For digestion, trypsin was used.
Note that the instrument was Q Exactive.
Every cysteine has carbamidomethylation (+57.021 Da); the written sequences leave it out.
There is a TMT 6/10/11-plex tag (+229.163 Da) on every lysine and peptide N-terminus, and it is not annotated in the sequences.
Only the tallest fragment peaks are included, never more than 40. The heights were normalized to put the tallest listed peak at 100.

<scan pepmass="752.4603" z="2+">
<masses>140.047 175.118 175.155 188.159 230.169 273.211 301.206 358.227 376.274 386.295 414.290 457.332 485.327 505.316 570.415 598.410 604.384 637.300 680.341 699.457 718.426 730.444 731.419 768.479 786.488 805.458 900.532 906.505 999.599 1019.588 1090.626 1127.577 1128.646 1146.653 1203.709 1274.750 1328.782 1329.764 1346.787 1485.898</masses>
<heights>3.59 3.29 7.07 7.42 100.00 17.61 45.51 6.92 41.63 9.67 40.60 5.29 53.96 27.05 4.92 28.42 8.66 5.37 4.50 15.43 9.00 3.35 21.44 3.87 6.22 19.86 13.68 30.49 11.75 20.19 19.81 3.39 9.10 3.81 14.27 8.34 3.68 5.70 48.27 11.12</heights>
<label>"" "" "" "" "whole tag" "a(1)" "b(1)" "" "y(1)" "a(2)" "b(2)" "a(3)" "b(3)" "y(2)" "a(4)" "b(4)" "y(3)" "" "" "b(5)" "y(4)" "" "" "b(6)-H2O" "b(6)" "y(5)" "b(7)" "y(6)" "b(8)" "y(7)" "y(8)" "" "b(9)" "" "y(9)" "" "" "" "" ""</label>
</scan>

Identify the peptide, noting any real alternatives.
ALALTSNVEK (very high)